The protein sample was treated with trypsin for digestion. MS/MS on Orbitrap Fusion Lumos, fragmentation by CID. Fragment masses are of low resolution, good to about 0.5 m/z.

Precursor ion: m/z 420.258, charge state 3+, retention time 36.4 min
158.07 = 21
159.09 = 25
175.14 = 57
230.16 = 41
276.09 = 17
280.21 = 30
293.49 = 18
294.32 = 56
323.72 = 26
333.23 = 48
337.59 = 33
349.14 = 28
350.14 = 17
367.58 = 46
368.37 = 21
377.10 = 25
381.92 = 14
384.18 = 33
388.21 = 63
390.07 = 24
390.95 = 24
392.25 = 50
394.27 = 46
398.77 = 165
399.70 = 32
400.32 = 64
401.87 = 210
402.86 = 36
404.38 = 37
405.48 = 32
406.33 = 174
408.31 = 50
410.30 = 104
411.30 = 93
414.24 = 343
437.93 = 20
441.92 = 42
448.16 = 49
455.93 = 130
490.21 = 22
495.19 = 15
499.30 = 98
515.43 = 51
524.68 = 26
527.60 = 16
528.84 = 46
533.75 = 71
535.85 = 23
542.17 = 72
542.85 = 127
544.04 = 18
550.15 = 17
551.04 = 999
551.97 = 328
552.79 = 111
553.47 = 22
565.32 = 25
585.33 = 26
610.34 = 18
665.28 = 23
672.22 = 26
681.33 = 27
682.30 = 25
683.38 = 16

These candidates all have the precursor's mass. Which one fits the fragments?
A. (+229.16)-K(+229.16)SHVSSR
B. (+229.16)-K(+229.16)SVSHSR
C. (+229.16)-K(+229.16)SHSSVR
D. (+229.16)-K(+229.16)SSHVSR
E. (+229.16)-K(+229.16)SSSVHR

Which one? A, (+229.16)-K(+229.16)SHVSSR. A count of matched b and y ions gives 12 for A, 9 for B, 9 for C, 8 for D and 8 for E.

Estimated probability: 99%
Fragment matches: y3 at 349.14, b3++ at 406.33, precursor-H2O+++ at 414.24, y4 at 448.16, b4++ at 455.93, b5++ at 499.30, b6++ at 542.85, y5 at 585.33